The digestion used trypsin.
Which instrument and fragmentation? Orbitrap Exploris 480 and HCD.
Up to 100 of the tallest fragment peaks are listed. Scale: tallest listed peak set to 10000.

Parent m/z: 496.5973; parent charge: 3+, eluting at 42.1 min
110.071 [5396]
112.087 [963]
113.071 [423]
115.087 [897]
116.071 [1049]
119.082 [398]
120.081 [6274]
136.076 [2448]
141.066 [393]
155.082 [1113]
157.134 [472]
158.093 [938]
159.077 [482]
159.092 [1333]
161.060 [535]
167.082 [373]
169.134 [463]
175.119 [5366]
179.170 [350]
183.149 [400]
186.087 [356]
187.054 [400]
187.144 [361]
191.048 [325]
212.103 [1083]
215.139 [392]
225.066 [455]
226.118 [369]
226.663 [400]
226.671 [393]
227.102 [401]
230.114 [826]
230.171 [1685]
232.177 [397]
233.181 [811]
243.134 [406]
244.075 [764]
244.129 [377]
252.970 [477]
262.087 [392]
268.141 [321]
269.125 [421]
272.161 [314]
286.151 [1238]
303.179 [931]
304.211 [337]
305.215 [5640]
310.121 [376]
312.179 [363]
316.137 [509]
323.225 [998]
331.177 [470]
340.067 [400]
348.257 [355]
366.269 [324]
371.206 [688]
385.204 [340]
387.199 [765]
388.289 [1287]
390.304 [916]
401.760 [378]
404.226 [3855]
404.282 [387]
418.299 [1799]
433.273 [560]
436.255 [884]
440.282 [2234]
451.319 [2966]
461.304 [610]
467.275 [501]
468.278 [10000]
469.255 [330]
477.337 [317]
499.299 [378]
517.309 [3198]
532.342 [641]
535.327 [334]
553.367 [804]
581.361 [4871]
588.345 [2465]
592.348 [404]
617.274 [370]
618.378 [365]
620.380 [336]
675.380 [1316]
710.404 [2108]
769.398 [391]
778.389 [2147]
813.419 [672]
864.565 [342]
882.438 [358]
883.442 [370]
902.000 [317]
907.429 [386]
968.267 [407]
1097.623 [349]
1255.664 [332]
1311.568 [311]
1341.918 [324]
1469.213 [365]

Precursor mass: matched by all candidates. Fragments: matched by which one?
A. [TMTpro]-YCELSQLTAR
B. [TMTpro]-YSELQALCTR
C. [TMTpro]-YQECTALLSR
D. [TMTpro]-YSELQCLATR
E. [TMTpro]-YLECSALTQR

Option E. Matched b and y ions per candidate: 5 for A, 2 for B, 2 for C, 2 for D and 12 for E.

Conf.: 99%
Assignments: y1 +R (175.119), y2 +Q (303.179), y3 +T (404.226), y4 +L (517.309), y5 +A (588.345), y6 +S (675.380), y7 +C (778.389), y8 +E (907.429), b1 +[TMTpro]-Y (468.278), b2 +L (581.361), b3 +E (710.404), b4 +C (813.419), y1-NH3 (158.093), y2-NH3 (286.151), y3-NH3 (387.199), y4-H2O (499.299), b5-H2O (882.438), a1 (440.282), a2 (553.367), internal-SA-H2O (141.066), internal-SA (159.077), internal-LT-CO (187.144), internal-CS (191.048), internal-TQ-H2O (212.103), internal-LT (215.139), internal-TQ (230.114), internal-LE (243.134), internal-CSA-H2O (244.075), internal-CSA (262.087), internal-SAL (272.161), imm. R-NH3 (112.087), imm. Y (136.076), whole tag (305.215), b5-H2O isotope (883.442)